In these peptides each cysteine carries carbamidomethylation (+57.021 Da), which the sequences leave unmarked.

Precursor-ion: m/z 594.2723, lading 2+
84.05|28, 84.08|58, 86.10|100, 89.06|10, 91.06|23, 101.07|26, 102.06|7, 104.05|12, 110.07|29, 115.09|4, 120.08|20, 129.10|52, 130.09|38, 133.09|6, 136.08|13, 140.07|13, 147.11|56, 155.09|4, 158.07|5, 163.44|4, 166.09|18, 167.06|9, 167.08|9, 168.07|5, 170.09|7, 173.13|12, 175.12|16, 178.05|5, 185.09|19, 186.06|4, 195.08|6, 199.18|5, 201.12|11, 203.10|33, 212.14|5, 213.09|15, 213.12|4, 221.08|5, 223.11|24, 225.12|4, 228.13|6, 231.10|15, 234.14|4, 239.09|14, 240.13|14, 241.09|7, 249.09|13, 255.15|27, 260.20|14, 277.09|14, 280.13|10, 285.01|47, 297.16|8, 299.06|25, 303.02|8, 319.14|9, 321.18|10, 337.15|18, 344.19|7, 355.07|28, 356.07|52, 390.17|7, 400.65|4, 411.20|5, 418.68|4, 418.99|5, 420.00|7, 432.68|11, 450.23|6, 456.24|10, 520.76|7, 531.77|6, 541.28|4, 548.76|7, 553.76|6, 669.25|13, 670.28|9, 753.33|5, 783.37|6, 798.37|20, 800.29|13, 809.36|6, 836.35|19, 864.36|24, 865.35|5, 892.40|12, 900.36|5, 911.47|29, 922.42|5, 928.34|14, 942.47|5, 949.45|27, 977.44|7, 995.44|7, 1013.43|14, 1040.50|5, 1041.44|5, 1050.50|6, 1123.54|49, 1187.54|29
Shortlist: {"M(ox)ELQEMQLK, carrying a sodium ion in place of a proton (+21.982 Da) at an undetermined site": "possible, 45%", "M(ox)EIQEMQLK + a sodium ion in place of a proton (+21.982 Da) (site open)": "possible, 45%"}
Measured neutral mass: 1186.530 Da
Fragment annotation, taking the likeliest candidate:
| m/z | ion |
|---|---|
| 84.05 | Imm-E-H2O |
| 84.08 | Imm-K-NH3 |
| 86.10 | Imm-L/I |
| 101.07 | Imm-Q |
| 102.06 | Imm-E |
| 104.05 | Imm-M |
| 129.10 | y1-H2O |
| 130.09 | y1-NH3 |
| 147.11 | y1 |
| 213.09 | b2-CH4SO |
| 249.09 | a2 |
| 260.20 | y2 |
| 277.09 | b2 |
| 390.17 | b3 |
| 456.24 | y7 2+ |
| 520.76 | y8 2+ |
| 669.25 | b5 |
| 798.37 | y6 |
| 800.29 | b6 |
| 864.36 | b7-CH4SO |
| 900.36 | a7 |
| 911.47 | y7 |
| 928.34 | b7 |
| 977.44 | b8-CH4SO |
| 1013.43 | a8 |
| 1040.50 | y8 |
| 1041.44 | b8 |
| 1187.54 | parent |

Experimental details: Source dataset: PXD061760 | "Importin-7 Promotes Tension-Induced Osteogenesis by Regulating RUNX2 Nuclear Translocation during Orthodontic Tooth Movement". The biological material was derived from Rattus norvegicus. Experimental condition: material: bone marrow mesenchymal stem cells (lysate); pull-down: anti-IPO7 antibody; extract: immunoprecipitate. The peptides result from digestion with trypsin. The spectra were recorded on Q Exactive. Where isotope peaks gave a fragment's charge, it was converted to its singly charged m/z.